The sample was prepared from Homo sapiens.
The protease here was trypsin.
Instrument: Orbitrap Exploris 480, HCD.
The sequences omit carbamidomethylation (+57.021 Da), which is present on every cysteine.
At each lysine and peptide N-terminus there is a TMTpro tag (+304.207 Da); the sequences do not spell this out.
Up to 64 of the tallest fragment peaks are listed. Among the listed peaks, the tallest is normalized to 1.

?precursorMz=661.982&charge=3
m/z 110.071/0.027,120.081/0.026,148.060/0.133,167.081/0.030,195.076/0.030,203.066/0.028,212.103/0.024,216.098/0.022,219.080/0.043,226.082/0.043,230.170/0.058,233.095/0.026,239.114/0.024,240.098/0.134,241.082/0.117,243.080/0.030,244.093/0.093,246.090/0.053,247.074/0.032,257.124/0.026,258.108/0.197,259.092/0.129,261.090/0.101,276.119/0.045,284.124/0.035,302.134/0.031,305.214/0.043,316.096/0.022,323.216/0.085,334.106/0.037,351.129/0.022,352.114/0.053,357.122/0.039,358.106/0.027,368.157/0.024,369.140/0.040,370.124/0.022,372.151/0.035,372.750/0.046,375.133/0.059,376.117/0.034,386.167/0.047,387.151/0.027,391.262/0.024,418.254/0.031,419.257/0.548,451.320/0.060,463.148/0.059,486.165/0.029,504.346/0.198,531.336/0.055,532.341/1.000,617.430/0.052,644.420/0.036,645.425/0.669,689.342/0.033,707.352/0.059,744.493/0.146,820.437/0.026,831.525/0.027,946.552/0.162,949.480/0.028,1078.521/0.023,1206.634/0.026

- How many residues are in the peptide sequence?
  The peptide has 14 residues.

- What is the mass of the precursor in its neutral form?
  The expression (m/z − 1.00728) × 3 evaluates to 1982.924 Da.

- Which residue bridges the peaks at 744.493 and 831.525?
  Gap of 87.032 observed, consistent with residue mass 87.032 for serine (S).

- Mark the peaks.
  148.060 [y1 +E], 276.119 [y2 +Q], 419.257 [b1 +N], 532.341 [b2 +I], 645.425 [b3 +L], 744.493 [b4 +V], 831.525 [b5 +S], 946.552 [b6 +D], 1206.634 [b8 +ME], 258.108 [y2-H2O], 259.092 [y2-NH3], 386.167 [y3-H2O], 387.151 [y3-NH3], 391.262 [a1], 504.346 [a2], 617.430 [a3], 203.066 [int. SD], 216.098 [int. NE-CO], 219.080 [int. DM-CO], 226.082 [int. NE-H2O], 233.095 [int. ME-CO], 243.080 [int. ME-H2O], 244.093 [int. NE], 246.090 [int. MN], 247.074 [int. DM], 257.124 [int. QQ], 261.090 [int. ME], 284.124 [int. VSD-H2O], 302.134 [int. VSD], 316.096 [int. SDM-H2O], 334.106 [int. SDM], 357.122 [int. EMN-H2O], 358.106 [int. DME-H2O], 372.151 [int. NEQ], 375.133 [int. EMN], 376.117 [int. DME], 463.148 [int. SDME], 305.214 [cleaved tag]

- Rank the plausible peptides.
  NILVSDMEMNEQQE
Est. probability: 99%
Competing matches: -

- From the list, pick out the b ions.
  b1, b2, b3, b4, b5, b6 and b8.

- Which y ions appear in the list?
  y1 and y2.

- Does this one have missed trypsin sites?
  No site was missed.